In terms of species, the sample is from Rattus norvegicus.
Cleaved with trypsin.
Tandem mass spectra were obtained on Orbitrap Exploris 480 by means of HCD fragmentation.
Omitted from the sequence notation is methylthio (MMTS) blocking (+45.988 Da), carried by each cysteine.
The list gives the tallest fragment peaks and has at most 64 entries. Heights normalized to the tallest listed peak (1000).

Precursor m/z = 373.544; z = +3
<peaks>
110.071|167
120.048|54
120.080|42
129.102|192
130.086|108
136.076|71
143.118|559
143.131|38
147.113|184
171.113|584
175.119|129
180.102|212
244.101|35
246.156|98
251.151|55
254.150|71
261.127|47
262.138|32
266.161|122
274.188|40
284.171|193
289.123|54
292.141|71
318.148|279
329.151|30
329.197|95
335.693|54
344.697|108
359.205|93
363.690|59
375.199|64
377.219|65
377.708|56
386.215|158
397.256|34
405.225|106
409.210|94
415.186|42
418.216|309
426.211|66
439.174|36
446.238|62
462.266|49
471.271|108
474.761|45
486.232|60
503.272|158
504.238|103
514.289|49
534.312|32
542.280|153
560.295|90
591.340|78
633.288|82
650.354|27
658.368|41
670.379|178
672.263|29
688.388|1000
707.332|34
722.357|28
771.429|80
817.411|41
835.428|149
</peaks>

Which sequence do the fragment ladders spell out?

For precursor m/z 373.544 and charge 3+: neutral mass 1117.610 Da.

With water plus a proton (19.018) as the starting point, the y ladder from the C-terminus reads:
y1 147.113: +128.095 = K
y2 284.171: +137.058 = H
y3 397.256: +113.085 = L/I
y4 534.312: +137.056 = H
y5 591.340: +57.028 = G
y6 688.388: +97.048 = P
y7 835.428: +147.040 = M(+15.99)
From the last y ion to the whole peptide (MH+): 283.19 = a gap (residues unknown)

b ions read from the N-terminal end; the starting point is a proton (1.007):
b2 171.113: +170.106 = possibly A + V, or G + L/I
b? 722.357: +551.244 = a gap (residues unknown)
Spacing between the final b ion and MH+ minus water: 378.25 = a gap (residues unknown)

Joining the ladders at b 171.113 and y 835.428: 113.08 = L/I

What the steps support is <170.106>LM(ox)PGHLHK; they leave the rest open. Mass does not tell L from I, so L stands for either.

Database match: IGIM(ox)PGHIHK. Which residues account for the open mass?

IG accounts for the 170.106 gap (calc. 170.106).
Its calculated mass is 1117.607 Da, and the precursor gives 1117.610.

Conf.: high
Identified fragments:
- y1 +K, 147.113
- y2 +H, 284.171
- y3 +I, 397.256
- y4 +H, 534.312
- y5 +G, 591.340
- y6 +P, 688.388
- y6^2+, 344.697
- y7 +M(ox), 835.428
- y7^2+, 418.216
- y8^2+ +I, 474.761
- y9^2+ +G, 503.272
- b2 +IG, 171.113
- b7, 722.357
- y1-18, 129.102
- y1-17, 130.086
- y2-18, 266.161
- y7-64, 771.429
- y7-64^2+, 386.215
- y9-64^2+, 471.271
- b7-64, 658.368
- a2, 143.118
- internal-HI, 251.151
- internal-IM(ox), 261.127
- internal-PGH, 292.141
- internal-GIM(ox), 318.148
- internal-PGHI, 405.225
- internal-M(ox)PGH, 439.174
- internal-PGHIH, 542.280
- immonium H, 110.071
Probable co-eluting peptide: GDRPPCSPSR [z=3] - y1 175.119, y3 359.205, b4 426.211, y4 446.238, b6 672.263